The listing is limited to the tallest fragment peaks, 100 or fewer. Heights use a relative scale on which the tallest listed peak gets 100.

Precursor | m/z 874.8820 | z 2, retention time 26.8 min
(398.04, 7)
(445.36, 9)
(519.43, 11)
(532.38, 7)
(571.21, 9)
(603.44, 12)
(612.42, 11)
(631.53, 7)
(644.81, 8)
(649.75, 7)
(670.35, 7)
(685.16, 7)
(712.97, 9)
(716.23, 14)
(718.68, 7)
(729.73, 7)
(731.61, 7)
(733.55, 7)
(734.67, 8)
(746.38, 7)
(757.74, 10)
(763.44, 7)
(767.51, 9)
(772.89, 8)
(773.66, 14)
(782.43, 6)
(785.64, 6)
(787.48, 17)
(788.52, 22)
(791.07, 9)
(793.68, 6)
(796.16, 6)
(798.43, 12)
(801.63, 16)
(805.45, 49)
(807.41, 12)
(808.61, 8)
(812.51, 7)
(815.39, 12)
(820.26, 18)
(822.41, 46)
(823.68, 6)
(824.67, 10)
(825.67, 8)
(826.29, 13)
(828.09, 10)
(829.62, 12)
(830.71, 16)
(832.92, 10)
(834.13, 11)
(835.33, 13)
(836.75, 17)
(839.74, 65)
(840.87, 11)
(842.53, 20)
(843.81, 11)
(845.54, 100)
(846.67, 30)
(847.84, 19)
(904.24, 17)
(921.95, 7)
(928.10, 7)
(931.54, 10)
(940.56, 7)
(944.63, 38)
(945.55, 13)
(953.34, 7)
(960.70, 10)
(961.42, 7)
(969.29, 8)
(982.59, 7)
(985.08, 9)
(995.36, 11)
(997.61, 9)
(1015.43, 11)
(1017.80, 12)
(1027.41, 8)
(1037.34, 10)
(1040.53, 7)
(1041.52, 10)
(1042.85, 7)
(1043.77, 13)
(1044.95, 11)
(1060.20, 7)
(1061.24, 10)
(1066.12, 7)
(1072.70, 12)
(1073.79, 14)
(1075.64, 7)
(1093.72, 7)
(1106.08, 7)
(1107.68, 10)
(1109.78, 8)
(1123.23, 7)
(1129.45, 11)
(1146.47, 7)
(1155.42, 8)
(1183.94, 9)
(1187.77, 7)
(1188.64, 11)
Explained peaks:
445.36 → y5
532.38 → y6 +S
603.44 → y7 +A
731.61 → y8 +Q
788.52 → y9 +G
845.54 → y10 +G
944.63 → y11 +V
1072.70 → y13 +GA
1187.77 → y14 +D
805.45 → b8
961.42 → b10 +VG
1146.47 → b12 +GQ
997.61 → y12-H2O
716.23 → b7-H2O
846.67 → y10 13C
945.55 → y11 13C
Assignment: SADQC(+57.02)DGAVGGQASGAAAR (99%)
Modified residues: carbamidomethylation on C5
Precursor mass error: -2.8 ppm
Matched intensity: 27%
Backbone bonds with an ion: 9 of 18
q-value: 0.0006
Protein match: Stac-like, isoform X (Stacl, A0A6M3QAK8)
Position in protein: 400-418
Taxon: Drosophila melanogaster
Precursor neutral mass: 1747.749 Da
Order not shown by the fragments: S1-C5, G7-A8, G15-R19

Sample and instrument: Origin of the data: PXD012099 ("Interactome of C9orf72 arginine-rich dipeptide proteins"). The sample material stems from Drosophila melanogaster. For digestion, trypsin was used. MS2 spectra: CID, acquired on LTQ Orbitrap Velos. Fragment masses are of low resolution, good to about 0.5 m/z.